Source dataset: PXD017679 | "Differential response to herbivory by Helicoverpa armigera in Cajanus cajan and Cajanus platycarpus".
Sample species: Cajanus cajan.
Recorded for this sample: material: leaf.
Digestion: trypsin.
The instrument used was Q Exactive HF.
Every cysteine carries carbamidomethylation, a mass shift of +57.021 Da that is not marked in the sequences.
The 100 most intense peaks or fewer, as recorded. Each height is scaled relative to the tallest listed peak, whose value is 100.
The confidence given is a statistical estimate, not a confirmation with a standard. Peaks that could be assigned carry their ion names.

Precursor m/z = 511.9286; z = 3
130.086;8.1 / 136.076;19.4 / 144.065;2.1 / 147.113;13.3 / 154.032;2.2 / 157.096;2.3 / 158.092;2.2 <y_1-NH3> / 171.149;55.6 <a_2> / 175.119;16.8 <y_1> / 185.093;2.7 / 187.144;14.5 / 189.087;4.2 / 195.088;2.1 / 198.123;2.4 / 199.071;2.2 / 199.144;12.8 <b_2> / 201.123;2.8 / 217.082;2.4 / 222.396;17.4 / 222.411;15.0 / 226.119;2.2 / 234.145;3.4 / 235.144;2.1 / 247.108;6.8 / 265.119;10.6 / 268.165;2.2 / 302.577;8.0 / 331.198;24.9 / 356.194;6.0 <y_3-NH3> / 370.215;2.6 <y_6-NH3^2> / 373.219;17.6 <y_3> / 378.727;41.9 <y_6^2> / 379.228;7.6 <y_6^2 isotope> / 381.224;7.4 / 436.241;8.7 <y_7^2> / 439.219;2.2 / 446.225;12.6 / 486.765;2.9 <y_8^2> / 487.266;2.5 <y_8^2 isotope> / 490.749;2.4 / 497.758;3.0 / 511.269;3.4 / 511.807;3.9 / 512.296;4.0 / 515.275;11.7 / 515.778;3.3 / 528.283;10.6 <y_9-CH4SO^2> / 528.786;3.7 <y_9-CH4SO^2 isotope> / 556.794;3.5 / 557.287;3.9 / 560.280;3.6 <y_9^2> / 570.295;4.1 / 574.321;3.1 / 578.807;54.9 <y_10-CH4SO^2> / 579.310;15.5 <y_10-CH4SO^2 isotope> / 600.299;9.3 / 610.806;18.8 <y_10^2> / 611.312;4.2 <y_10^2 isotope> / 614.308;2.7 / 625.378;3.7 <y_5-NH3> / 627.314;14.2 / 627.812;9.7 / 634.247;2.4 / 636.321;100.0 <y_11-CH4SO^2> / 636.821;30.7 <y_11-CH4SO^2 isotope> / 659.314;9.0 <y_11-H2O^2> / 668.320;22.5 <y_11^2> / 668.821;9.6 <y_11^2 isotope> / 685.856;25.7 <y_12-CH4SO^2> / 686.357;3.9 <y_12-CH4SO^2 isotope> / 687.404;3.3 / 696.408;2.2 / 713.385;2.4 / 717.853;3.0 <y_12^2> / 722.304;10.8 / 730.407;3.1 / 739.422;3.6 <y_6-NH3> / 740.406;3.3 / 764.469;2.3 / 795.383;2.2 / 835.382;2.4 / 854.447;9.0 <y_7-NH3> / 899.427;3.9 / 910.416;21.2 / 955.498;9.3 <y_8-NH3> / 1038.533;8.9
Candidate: VVDTM[Oxidation]TDNLRPTR - 99%
Theoretical neutral mass: 1532.7617 Da
Precursor error: +1.5 ppm
Explained intensity: 60%
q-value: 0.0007
From protein: Pyruvate kinase (KK1_029328, A0A151S2F3)
Precursor neutral mass: 1532.764 Da
Residues the ladder does not order: N8-R10, P11-T12